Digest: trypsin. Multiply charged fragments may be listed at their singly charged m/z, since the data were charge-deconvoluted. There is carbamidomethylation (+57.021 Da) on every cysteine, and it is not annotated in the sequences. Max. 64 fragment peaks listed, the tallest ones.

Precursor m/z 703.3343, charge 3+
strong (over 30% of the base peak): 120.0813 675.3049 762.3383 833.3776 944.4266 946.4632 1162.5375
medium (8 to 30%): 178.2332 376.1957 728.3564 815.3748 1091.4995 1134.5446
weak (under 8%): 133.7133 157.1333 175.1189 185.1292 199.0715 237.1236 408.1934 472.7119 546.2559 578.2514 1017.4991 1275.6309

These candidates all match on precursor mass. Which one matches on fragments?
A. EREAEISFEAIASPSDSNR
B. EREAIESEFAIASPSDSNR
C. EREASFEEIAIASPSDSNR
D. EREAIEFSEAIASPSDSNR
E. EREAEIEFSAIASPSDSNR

B

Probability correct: 99%
Fragment annotation: 120.0813 is F immonium; 157.1333 is internal AI-28; 175.1189 is y1; 185.1292 is internal AI; 376.1957 is y3; 408.1934 is b7^2; 472.7119 is b8^2; 546.2559 is b9^2; 578.2514 is y5; 675.3049 is y6; 728.3564 is b6; 762.3383 is y7; 815.3748 is b7; 833.3776 is y8; 944.4266 is b8; 946.4632 is y9; 1017.4991 is y10; 1091.4995 is b9; 1134.5446 is a10; 1162.5375 is b10; 1275.6309 is b11